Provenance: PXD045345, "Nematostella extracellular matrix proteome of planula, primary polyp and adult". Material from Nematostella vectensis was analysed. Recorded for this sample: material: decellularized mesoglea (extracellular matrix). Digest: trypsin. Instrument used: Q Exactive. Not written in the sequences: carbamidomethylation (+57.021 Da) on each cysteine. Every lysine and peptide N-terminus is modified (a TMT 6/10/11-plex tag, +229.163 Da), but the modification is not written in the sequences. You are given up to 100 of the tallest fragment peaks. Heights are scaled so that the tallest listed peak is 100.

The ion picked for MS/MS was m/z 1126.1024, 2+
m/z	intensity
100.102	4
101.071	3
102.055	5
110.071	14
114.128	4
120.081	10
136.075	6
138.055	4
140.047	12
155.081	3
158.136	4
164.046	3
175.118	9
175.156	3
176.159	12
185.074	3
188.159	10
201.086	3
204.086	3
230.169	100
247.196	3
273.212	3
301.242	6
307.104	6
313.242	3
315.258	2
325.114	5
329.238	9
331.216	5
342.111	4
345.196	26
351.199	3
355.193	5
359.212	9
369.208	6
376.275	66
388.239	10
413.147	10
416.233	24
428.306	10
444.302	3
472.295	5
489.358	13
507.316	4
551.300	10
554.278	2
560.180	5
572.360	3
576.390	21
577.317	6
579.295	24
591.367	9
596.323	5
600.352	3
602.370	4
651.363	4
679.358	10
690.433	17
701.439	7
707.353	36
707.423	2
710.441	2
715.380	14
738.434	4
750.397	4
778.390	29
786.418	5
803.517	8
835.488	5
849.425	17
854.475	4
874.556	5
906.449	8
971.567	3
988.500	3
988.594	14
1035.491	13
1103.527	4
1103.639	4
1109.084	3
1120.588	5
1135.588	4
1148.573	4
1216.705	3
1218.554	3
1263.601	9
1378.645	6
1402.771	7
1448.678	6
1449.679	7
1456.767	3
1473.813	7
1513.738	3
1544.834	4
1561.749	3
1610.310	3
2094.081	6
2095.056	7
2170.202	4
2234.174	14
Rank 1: DAYQAAGELDNALNSIK
Estimated probability: 99%
Chemical formula: C92[13C]8H161N23[15N]2O33 | Theoretical neutral mass: 2250.1898 Da | Error: +0.2 ppm | Bond coverage: 16 of 16 | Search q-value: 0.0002 | Measured neutral mass: 2250.190 Da
Fragment matches:
230.169: tag ion
376.275: y1
707.353: b4
778.390: b5
345.196: b1
416.233: b2
579.295: b3
576.390: y3
690.433: y4
849.425: b6
988.594: y7
1035.491: b8
489.358: y2
388.239: a2
679.358: a4
551.300: a3
1263.601: b10
803.517: y5
906.449: b7
1449.679: b12 isotope
1473.813: y12
1402.771: y11
1448.678: b12
136.075: Imm-Y
874.556: y6
102.055: Imm-E
1148.573: b9
750.397: a5
1544.834: y13
101.071: Imm-Q
1216.705: y9
971.567: y7-NH3
1456.767: y12-NH3